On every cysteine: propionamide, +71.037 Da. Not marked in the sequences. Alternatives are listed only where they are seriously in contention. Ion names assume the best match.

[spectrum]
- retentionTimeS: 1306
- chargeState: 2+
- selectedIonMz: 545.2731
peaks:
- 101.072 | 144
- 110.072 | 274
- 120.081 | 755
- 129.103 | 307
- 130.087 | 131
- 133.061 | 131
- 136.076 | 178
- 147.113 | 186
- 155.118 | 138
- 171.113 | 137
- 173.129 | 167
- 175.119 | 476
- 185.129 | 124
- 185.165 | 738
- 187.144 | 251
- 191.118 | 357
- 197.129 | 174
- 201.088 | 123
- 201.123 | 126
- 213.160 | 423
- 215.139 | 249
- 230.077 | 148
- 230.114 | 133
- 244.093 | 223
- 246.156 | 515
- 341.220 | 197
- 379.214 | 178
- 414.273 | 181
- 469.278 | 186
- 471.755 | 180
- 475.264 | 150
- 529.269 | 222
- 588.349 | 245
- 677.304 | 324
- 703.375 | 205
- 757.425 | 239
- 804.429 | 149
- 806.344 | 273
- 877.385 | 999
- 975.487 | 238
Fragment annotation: 175.12 is y1 +R | 246.16 is y2 +A | 677.30 is y6 | 806.34 is y7 +E | 877.39 is y8 +A | 213.16 is b2 +VL | 185.17 is a2
Shortlist:
* VLAEMNADAR (prob. 99%)
PTMs: none
Molecular formula: C44H76N14O16S
Calculated mass: 1088.5284 Da
Explained intensity: 35%
Cleavages seen: 5 of 9
Measured neutral mass: 1088.532 Da
Probably co-isolated: LGNTDLNVSR (2+, m/z 544.79): 171.11 is b2 | 475.26 is y4 | 588.35 is y5 | 703.38 is y6 | 975.49 is y9

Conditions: Digested with trypsin. Acquired on Q Exactive.